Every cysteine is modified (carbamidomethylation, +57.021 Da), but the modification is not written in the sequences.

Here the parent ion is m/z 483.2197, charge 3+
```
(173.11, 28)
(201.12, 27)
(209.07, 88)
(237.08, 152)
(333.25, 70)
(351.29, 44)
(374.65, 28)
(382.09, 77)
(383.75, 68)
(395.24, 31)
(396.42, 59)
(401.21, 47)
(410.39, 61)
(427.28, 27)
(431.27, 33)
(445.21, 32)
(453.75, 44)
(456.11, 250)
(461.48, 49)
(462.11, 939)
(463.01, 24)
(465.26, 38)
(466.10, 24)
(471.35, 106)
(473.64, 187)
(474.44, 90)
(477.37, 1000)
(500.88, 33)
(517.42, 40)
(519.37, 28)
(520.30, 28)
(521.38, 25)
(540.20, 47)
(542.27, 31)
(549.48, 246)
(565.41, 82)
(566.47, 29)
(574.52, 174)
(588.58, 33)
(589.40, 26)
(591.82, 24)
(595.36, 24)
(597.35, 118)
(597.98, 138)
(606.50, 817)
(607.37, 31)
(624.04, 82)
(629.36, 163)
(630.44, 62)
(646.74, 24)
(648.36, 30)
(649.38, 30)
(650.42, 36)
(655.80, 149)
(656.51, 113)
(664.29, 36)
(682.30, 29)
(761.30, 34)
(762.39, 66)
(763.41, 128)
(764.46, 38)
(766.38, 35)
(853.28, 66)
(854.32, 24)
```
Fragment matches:
209.07	a2
237.08	b2
383.75	y6^2
395.24	y3
427.28	y7^2
477.37	precursor-H2O^3
542.27	y4
549.48	y9^2
595.36	b5
597.35	y10-H2O^2
606.50	y10^2
629.36	y5
630.44	y5+i
655.80	y11^2
682.30	b6
766.38	y6
853.28	y7
854.32	y7+i
Putative peptide: HVNPFSHSM(+15.99)YGR [0.99]
Chemical formula: C63H90N20O18S; Explained intensity: 46%; Bond coverage: 8 of 11; From protein: Reflectin-like protein A2 (D3UA44); Residues: 163-174; Neutral mass: 1446.637 Da

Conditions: This sample is of Doryteuthis pealeii origin. Sample details: extract: SDS-PAGE in-gel tryptic digest. Peptides were produced with trypsin as the protease. Precursors were fragmented using CID; instrument: LTQ Orbitrap. The fragment scans are low resolution (about ±0.5 m/z).